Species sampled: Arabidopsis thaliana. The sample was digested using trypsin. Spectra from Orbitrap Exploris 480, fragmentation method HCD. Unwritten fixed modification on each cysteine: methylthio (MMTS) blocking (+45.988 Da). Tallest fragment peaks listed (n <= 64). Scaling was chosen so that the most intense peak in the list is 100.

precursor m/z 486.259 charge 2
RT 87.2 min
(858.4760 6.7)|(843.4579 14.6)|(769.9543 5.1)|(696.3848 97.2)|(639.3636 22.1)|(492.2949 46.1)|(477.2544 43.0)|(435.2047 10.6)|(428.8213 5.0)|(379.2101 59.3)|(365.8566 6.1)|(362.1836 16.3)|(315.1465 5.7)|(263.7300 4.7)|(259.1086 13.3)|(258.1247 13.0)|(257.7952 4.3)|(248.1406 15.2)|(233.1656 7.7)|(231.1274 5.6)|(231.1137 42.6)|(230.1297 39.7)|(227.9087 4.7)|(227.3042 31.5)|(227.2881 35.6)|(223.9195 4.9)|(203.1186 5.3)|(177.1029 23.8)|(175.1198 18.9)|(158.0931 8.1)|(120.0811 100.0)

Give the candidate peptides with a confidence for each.
- QFGFIGFR (almost certain, 99%)

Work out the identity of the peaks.
immonium F at 120.0811 | y1-NH3 at 158.0931 | y1 at 175.1198 | a2 at 248.1406 | b2-H2O at 258.1247 | b2-NH3 at 259.1086 | b3-H2O at 315.1465 | y3-NH3 at 362.1836 | y3 at 379.2101 | prec-H2O^2+ at 477.2544 | y4 at 492.2949 | y5 at 639.3636 | y6 at 696.3848 | y7 at 843.4579

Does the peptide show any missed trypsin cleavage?
No.